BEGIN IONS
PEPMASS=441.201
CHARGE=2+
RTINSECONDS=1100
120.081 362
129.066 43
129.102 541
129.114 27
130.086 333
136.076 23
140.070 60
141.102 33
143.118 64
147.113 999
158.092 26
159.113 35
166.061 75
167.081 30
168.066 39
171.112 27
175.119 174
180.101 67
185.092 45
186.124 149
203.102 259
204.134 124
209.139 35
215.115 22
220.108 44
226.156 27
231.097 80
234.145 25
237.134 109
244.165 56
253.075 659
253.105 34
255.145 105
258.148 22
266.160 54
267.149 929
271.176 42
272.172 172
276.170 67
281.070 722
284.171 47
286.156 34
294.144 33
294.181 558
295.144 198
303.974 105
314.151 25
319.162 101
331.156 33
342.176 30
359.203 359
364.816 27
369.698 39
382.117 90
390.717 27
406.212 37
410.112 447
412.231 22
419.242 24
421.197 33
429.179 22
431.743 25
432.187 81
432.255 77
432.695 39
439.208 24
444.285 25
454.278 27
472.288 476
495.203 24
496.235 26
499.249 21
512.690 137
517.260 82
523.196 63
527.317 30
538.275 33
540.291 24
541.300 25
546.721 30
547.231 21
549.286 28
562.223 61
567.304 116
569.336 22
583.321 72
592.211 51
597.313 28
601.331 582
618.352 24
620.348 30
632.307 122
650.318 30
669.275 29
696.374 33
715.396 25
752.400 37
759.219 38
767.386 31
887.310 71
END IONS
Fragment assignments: 129.114 -> immonium R, 158.092 -> y1-NH3, 175.119 -> y1, 253.075 -> a2, 255.145 -> y2-NH3, 272.172 -> y2, 281.070 -> b2, 342.176 -> y3-NH3, 359.203 -> y3, 369.698 -> y6^2, 382.117 -> a3, 410.112 -> b3, 454.278 -> y4-H2O, 472.288 -> y4, 495.203 -> a4, 523.196 -> b4, 583.321 -> y5-H2O, 601.331 -> y5
Sequence: C[+39.9949]HELSPR - high, 90%
Calculated mass: 880.3861 Da
Bond coverage: 6 of 6
Protein match: Testin (TES, Q9UGI8)
Observed mass: 880.387 Da
Stretches of unproven order: none

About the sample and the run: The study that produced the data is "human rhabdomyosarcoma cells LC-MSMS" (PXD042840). The biological source of the sample is Homo sapiens. Protease for the digest: trypsin. Spectra were recorded on Q Exactive HF using HCD fragmentation.